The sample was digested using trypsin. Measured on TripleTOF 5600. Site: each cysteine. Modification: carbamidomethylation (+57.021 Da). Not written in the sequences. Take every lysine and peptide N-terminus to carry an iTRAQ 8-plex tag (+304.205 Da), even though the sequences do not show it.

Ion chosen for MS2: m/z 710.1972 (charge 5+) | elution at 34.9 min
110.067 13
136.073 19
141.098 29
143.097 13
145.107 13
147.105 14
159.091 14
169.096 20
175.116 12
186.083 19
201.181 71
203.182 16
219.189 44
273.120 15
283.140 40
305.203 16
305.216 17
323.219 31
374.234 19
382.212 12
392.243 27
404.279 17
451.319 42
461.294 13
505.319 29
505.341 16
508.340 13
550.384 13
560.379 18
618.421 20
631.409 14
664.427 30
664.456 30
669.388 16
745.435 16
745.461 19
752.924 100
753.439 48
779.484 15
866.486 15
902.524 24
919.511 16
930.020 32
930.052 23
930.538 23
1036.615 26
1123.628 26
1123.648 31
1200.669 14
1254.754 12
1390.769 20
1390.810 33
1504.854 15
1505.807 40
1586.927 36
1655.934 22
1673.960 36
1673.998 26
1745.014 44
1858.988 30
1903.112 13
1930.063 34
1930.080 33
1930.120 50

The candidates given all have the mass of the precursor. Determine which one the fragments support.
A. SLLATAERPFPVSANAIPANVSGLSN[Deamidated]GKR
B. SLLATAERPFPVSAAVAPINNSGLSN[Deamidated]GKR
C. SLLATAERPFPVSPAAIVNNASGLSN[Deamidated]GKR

Candidate A, SLLATAERPFPVSANAIPANVSGLSN[Deamidated]GKR. b and y ions matched in the spectrum: 15 for A, 11 for B and 10 for C.

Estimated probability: 85%
Explained peaks:
y1: 175.116
int SAN: 273.120
int PAN: 283.140
whole tag: 305.216
int PANV: 382.212
b1: 392.243
b2: 505.319
b3: 618.421
y12++: 752.924
y5: 866.486
b15++: 930.020
y7: 1036.615
y8: 1123.628
y11-NH3: 1390.769
b10: 1390.810
y12: 1504.854
b12: 1586.927
b13-H2O: 1655.934
b13: 1673.960
b14: 1745.014
b16: 1930.063